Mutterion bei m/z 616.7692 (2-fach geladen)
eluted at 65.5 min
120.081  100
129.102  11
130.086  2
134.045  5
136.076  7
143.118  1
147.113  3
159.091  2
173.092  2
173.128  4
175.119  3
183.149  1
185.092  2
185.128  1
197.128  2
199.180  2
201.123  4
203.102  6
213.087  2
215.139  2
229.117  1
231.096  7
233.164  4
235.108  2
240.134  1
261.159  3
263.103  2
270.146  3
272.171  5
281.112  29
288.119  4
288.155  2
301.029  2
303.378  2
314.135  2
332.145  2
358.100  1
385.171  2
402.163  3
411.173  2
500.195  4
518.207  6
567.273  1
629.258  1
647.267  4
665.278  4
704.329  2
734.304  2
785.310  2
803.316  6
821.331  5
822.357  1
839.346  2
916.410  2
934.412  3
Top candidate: TETADFSSLFD (very high)
Chemical formula: C54H77N11O22
Theoretical neutral mass: 1231.5245 Da
Explained intensity: 75%
Cleavages seen: 7 of 10
Neutral mass: 1231.524 Da
Annotated peaks: 120.081 = imm(F), 281.112 = y2, 231.096 = b2, 518.207 = b5, 203.102 = a2, 134.045 = y1, 821.331 = b8-H2O, 647.267 = b6-H2O, 233.164 = internal LF-CO, 288.119 = internal TAD, 665.278 = b6, 201.123 = internal SL, 173.128 = internal SL-CO, 500.195 = b5-H2O, 261.159 = internal LF, 270.146 = internal SSL-H2O, 934.412 = b9-H2O, 235.108 = internal FS, 263.103 = y2-H2O, 314.135 = b3-H2O, 173.092 = internal TA, 839.346 = b8, 213.087 = b2-H2O, 385.171 = b4-H2O, 332.145 = b3, 734.304 = b7-H2O, 288.155 = internal SSL

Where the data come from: Digestion enzyme: trypsin. Peptide fragmentation: HCD.